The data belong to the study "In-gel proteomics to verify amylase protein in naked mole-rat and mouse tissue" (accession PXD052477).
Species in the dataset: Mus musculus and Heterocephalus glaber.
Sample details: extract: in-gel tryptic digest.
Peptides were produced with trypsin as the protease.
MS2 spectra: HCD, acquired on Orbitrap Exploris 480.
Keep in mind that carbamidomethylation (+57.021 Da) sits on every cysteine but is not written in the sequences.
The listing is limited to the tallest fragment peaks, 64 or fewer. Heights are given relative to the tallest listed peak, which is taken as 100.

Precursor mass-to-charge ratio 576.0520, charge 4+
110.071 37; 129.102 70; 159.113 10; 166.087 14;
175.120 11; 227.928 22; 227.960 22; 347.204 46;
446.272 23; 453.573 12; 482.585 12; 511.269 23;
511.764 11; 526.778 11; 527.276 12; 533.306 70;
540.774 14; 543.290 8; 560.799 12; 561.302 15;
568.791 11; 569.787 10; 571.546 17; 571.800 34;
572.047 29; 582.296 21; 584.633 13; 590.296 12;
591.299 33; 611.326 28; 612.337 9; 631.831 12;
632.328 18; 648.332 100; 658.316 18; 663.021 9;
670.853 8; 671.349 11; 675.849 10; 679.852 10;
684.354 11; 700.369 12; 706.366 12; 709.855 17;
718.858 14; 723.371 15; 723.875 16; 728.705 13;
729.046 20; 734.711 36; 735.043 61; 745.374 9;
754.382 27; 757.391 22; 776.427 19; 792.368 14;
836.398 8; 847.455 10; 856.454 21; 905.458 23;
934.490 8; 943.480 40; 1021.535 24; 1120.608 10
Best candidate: VSEARDVVSHTVSSAKDSVATR (confidence 99%)
Monoisotopic mass: 2300.1721 Da
Precursor error: +3.0 ppm
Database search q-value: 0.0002
Observed mass: 2300.179 Da
Order not fixed by the main ion series: S2-R5, A20-T21
Fragment annotation:
ion	m/z
y1	175.120
y3	347.204
y4	446.272
y5	533.306
y6	648.332
y7	776.427
y8	847.455
y9	934.490
y10	1021.535
y10++	511.269
y11	1120.608
y11++	560.799
y12++	611.326
y13++	679.852
y13+++	453.573
y14++	723.371
y14+++	482.585
y21+++	734.711
b5	543.290
b6	658.316
b7	757.391
b8	856.454
b9	943.480
b10++	540.774
b11++	591.299
b13++	684.354
b17+++	590.296
y13-H2O++	670.853
y13-NH3++	671.349
b11-H2O++	582.296
b12-H2O++	631.831
b12-NH3++	632.328
b14-H2O++	718.858
b15-H2O++	754.382
a2	159.113
precursor-H2O++++	571.546
precursor-NH3++++	571.800
immonium H	110.071
y11++ isotope	561.302
precursor-NH3++++ isotope	572.047
y14++ isotope	723.875
y21+++ isotope	735.043